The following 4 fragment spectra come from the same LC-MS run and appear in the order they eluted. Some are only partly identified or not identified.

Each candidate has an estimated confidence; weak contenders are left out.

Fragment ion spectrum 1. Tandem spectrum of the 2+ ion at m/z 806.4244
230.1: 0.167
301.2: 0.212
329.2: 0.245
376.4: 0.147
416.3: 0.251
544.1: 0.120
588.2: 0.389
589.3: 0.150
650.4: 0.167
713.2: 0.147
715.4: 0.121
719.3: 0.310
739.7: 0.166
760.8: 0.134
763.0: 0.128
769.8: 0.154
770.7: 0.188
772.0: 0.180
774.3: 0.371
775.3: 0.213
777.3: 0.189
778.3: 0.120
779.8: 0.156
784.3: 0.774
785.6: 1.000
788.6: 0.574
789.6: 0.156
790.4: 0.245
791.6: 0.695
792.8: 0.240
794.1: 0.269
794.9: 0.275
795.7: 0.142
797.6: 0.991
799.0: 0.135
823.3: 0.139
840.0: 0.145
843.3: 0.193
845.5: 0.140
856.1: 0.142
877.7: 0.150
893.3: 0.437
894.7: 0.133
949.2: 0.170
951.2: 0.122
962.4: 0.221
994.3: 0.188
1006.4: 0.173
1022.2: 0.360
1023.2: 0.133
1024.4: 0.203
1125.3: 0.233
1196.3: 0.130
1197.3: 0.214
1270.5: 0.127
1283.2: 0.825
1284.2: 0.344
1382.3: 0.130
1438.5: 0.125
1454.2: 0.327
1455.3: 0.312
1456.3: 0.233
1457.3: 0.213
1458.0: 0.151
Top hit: [+229.1629]-VSATMSGVTTC[+57.0215]LR
Posterior probability: 0.99
Assignments: 650.4 = y5, 893.3 = y8, 1024.4 = y9, 1125.3 = y10, 1196.3 = y11, 1283.2 = y12, 329.2 = b1, 416.3 = b2, 588.2 = b4, 719.3 = b5, 962.4 = b8, 1006.4 = y9-H2O, 301.2 = a1, 797.6 = precursor-H2O^2, 589.3 = b4+i, 1284.2 = y12+i

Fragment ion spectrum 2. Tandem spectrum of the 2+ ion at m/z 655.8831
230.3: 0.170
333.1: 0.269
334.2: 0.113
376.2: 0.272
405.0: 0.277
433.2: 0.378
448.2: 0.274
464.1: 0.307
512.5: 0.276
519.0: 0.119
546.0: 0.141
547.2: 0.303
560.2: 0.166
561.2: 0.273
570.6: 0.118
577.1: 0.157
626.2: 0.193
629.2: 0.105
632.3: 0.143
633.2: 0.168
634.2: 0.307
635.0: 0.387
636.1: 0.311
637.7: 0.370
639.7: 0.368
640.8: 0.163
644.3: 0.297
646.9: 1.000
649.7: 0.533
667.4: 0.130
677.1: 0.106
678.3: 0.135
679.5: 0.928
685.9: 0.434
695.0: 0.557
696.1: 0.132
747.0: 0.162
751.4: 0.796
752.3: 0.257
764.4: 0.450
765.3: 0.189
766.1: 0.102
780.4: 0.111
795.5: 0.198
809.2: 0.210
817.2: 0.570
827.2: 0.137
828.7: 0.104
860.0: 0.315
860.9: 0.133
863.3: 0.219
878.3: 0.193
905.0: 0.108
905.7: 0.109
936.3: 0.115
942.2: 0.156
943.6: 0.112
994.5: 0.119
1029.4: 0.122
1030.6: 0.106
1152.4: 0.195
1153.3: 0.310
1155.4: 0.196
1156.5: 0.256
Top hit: [+229.1629]-SMVSMLGK[+229.1629]
Posterior probability: 0.99
Assignments: 376.2 = y1, 433.2 = y2, 764.4 = y5, 863.3 = y6, 994.5 = y7, 448.2 = b2, 547.2 = b3, 634.2 = b4, 878.3 = b6, 646.9 = precursor-H2O^2

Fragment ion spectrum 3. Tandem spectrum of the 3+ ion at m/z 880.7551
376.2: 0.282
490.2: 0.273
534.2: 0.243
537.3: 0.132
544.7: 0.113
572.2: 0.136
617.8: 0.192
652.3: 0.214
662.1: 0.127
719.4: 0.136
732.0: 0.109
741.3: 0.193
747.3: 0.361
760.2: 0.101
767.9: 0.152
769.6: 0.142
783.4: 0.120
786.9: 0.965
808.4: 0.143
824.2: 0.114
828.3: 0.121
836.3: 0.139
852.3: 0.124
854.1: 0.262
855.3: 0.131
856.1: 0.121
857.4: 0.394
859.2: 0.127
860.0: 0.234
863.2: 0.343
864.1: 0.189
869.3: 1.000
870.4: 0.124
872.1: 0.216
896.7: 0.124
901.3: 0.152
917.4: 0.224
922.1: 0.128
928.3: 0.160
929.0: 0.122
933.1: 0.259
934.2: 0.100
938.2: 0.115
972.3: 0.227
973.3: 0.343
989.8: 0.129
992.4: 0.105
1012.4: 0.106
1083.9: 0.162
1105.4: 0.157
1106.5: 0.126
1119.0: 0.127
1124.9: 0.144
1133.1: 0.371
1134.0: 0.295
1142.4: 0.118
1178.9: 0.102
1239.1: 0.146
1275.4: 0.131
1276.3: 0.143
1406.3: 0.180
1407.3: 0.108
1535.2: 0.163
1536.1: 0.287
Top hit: [+229.1629]-DNLTLWTSDMQ[+0.9840]GDGEEQNK[+229.1629]
Posterior probability: 0.35
Alternatives: [+229.1629]-DNLTLWTSDMQGDGEEQ[+0.9840]NK[+229.1629] - 0.15; [+229.1629]-DNLTLWTSDMQGDGEEQN[+0.9840]K[+229.1629] - 0.05
Assignments for the first candidate: 376.2 = y1, 490.2 = y2, 747.3 = y4, 1105.4 = y8, 617.8 = y9^2, 741.3 = y11^2, 928.3 = y14^2, 572.2 = b3, 972.3 = b6, 1275.4 = b9, 1133.1 = b18^2, 859.2 = y5-NH3, 1106.5 = y8+i

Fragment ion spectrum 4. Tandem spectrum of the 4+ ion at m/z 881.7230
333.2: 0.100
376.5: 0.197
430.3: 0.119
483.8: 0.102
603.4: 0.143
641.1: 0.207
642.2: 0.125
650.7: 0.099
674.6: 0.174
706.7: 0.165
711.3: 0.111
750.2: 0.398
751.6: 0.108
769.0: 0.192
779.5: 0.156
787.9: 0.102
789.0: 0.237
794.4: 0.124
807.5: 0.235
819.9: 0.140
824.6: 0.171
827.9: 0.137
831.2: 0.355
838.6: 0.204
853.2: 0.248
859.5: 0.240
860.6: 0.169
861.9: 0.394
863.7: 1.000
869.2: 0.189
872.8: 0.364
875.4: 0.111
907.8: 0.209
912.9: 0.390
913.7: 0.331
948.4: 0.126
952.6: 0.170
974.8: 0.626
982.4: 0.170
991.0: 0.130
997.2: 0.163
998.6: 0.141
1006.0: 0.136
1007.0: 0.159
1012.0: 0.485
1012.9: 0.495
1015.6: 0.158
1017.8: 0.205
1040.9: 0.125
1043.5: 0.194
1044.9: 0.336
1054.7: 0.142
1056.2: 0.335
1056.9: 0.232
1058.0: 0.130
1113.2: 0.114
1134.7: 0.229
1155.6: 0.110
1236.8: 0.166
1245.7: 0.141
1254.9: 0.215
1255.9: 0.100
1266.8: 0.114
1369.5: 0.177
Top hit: [+229.1629]-TVPPAVTGVTFLSGGQSEEEASINLNAINK[+229.1629] with a sodium ion in place of a proton (+21.982 Da); the site is not settled
Posterior probability: 0.40
Assignments: 376.5 = y1, 603.4 = y3, 674.6 = y4, 1015.6 = y7, 1012.9 = y17^2, 1056.2 = y18^2, 1113.2 = y19^2, 430.3 = b2, 794.4 = b6, 952.6 = b8, 807.5 = b15^2, 1155.6 = b21^2, 998.6 = y7-NH3, 1134.7 = b10-H2O

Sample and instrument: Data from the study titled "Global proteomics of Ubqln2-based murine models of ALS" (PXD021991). Organisms in this study: Homo sapiens and Mus musculus. Urea lysis, reduction/alkylation, methanol-chloroform precipitation, LysC/trypsin digestion, TMT10-plex labelling, basic-pH reversed-phase fractionation (12 fractions), nanoLC C18 with SPS-MS3 on an Orbitrap Fusion. Sample conditions: material: hippocampus; tmt channels: Ubqln2 knockout and wild type littermates mixed; method: TMT10-plex SPS-MS3, Orbitrap Fusion; fraction: 10. The digesting enzyme was trypsin. Fragment ions were generated by CID. Expect fragment mass errors of up to 0.5 m/z.